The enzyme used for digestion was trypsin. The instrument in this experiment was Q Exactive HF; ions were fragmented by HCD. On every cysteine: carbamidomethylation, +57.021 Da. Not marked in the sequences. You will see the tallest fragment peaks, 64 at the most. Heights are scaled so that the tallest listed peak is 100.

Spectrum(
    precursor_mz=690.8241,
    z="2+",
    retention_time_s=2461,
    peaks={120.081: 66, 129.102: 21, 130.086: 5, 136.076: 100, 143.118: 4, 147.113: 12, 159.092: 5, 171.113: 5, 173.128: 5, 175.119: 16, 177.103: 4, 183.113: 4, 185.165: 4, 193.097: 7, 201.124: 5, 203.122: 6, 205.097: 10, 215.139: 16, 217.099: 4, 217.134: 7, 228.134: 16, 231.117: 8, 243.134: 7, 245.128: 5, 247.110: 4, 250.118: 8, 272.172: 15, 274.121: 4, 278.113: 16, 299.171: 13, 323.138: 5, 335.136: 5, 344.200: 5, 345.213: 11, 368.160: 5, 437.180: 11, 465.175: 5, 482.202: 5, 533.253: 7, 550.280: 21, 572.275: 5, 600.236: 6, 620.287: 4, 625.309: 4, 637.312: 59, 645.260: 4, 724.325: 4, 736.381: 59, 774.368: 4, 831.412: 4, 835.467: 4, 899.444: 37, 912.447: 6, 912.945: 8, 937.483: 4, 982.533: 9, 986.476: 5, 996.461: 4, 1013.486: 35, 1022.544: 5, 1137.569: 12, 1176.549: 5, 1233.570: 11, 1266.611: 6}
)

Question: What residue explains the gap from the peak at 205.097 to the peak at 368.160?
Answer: That is a gap of 163.063, so it matches tyrosine (Y) (residue mass 163.063).

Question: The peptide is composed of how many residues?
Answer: Length: 11 residues.

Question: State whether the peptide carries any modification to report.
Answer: No, none.

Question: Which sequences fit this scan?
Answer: FGYNYVSPMFR [99%]

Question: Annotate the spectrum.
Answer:
175.119 y1 +R
550.280 y4 +PMF
637.312 y5 +S
736.381 y6 +V
899.444 y7 +Y
1013.486 y8 +N
1176.549 y9 +Y
1233.570 y10 +G
205.097 b2 +FG
368.160 b3 +Y
482.202 b4 +N
645.260 b5 +Y
533.253 y4-17
620.287 y5-17
996.461 y8-17
465.175 b4-17
177.103 a2
250.118 int(YN-28)
278.113 int(YN)
335.136 int(GYN)
120.081 immonium F
136.076 immonium Y

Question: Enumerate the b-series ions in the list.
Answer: b2, b3, b4 and b5.

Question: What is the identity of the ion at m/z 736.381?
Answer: Peak at m/z 736.381, assigned y6: the last 6 residues (VSPMFR), charge 1+.

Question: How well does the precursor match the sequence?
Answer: The deviation from the calculated m/z of 690.8239 is +0.3 ppm.